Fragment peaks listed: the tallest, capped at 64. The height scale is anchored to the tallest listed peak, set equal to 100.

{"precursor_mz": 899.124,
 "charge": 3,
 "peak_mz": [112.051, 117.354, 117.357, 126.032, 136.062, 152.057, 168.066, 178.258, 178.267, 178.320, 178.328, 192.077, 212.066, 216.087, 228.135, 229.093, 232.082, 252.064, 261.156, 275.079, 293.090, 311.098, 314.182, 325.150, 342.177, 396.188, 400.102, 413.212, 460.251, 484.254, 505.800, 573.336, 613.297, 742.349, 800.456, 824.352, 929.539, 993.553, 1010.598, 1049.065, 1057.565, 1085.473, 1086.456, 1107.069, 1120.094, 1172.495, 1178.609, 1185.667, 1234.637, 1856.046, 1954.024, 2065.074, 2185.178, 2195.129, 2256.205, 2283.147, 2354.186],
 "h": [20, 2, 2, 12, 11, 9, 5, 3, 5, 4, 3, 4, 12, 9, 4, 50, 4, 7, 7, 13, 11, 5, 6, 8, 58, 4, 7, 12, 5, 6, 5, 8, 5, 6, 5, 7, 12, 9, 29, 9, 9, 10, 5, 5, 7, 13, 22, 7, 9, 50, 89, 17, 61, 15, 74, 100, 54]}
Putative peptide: NNLAAEEPPRQVQS(+79.97)APINILQANK
ID confidence: 90%
Close rivals: none found
Modified residues: phosphorylation on S14 | Elemental formula: C112H188N35O40P | Calculated mass: 2694.3490 Da | Explained intensity: 71% | Cleavages seen: 11 of 23 | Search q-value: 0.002 | Source protein: Uncharacterized protein (A0A913XN62) | Position in protein: 128-151 | Organism: Exaiptasia diaphana | Measured neutral mass: 2694.350 Da | Order not fixed by the main ion series: P8-A15, P16-I17, N18-I19, Q21-A22, N23-K24
Identified fragments: 212.066 (b2-NH3), 228.135 (NL internal), 229.093 (b2), 261.156 (y2), 314.182 (a3), 325.150 (b3-NH3), 342.177 (b3), 396.188 (b4-NH3), 413.212 (b4), 460.251 (y4), 484.254 (b5), 505.800 (y9++), 573.336 (y5), 613.297 (b6), 800.456 (y7), 1010.598 (y9), 1057.565 (y19-H3PO4++), 1856.046 (y17-H3PO4), 1954.024 (y17), 2065.074 (y18-H2O), 2185.178 (y20-H3PO4), 2256.205 (y21-H3PO4), 2283.147 (y20), 2354.186 (y21)

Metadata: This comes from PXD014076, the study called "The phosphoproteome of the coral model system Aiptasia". Source organism: Exaiptasia diaphana. Sample conditions: material: whole anemones; extract: TiO2 phosphopeptide enrichment after high pH fractionation. Cleaved with trypsin. Charge deconvolution was applied to those fragments whose charge was readable.